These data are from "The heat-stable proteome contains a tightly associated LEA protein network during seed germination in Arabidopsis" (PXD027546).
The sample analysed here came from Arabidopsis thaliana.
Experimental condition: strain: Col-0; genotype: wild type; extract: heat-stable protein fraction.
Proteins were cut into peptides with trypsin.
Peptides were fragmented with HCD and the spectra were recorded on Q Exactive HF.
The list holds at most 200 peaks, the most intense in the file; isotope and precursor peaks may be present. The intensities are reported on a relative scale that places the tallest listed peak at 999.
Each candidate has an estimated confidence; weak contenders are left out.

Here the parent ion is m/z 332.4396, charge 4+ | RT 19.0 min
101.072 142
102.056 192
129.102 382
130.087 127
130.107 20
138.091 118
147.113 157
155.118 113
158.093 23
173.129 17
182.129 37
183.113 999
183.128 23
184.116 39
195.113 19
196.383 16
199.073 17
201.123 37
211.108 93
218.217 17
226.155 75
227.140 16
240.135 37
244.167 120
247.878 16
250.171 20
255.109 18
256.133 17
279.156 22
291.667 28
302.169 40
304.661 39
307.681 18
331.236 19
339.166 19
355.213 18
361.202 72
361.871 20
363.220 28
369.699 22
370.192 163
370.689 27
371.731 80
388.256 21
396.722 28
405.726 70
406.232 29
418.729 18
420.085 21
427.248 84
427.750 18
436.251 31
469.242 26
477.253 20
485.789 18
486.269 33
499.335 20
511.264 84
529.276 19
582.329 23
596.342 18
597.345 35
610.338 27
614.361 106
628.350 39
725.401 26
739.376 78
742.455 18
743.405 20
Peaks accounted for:
101.072  imm(Q)
102.056  a1
129.102  y1-H2O
130.087  y1-NH3
130.107  y1-H2O isotope
147.113  y1
201.123  a2
211.108  b2-H2O
226.155  y2-H2O
227.140  y2-NH3
244.167  y2
250.171  y4²⁺
307.681  y5²⁺
339.166  b3-H2O
361.871  b9³⁺
363.220  y6-NH3²⁺
371.731  y6²⁺
427.248  y7-H2O²⁺
427.750  y7-H2O²⁺ isotope
436.251  y7²⁺
485.789  y8²⁺
499.335  y4
529.276  EKDR internal
596.342  y5-H2O
597.345  y5-NH3
614.361  y5
742.455  y6
Sequence: EVQVEKDRVPK (confidence 99%)
PTMs: none; Theoretical neutral mass: 1325.7303 Da; Matched intensity: 43%; Bonds covered: 7 of 10; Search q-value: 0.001; Neutral mass: 1325.729 Da; Order taken from the database: E1-Q3, R8-V9